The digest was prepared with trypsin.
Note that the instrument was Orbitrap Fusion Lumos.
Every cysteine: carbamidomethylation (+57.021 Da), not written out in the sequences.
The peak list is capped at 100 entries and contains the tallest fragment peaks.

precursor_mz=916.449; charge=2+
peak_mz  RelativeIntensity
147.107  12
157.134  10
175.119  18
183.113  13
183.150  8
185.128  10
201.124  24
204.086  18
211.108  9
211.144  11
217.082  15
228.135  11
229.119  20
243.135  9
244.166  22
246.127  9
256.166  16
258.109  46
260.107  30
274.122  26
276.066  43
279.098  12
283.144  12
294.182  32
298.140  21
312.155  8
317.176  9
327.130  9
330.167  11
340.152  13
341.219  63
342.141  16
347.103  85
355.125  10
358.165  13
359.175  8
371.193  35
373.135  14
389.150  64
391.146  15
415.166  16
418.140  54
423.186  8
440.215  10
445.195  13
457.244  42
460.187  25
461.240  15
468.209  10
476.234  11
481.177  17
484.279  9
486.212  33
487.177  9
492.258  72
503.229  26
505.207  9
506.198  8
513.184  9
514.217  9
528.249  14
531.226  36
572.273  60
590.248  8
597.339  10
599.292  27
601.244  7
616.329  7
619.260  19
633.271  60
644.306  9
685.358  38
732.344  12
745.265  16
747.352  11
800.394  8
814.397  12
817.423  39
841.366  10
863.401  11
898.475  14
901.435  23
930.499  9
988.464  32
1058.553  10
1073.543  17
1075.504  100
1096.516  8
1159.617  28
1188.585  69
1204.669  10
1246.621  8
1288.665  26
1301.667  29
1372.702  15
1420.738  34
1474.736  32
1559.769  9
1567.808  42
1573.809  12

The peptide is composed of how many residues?
Its length is 16 residues.

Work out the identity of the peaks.
246.13 is a2, 256.17 is int(AAL), 258.11 is int(DAA), 274.12 is b2, 294.18 is y2, 312.16 is int(SEI-H2O), 330.17 is int(SEI), 340.15 is int(EID-H2O), 347.10 is int(CDA), 358.17 is int(EID), 371.19 is int(DAAL), 389.15 is b3, 391.15 is int(SSSE), 418.14 is int(CDAA), 440.22 is y3-NH3, 445.20 is int(SEID), 457.24 is y3, 460.19 is b4, 503.23 is a5, 531.23 is b5, 572.27 is y4, 644.31 is b6, 685.36 is y5, 814.40 is y6, 901.44 is y7, 988.46 is y8, 1075.50 is y9, 1188.59 is y10, 1301.67 is y11, 1372.70 is y12

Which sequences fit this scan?
1. LCDAALLSSSEIDYFK (good, 90%)

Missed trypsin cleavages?
Count: 0.

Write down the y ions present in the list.
y2, y3, y4, y5, y6, y7, y8, y9, y10, y11 and y12.

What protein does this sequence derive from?
Uncharacterized protein (g.25547, A0A1B6FC61, Cuerna arida), residues 557 to 572 (shared; other genes: 1).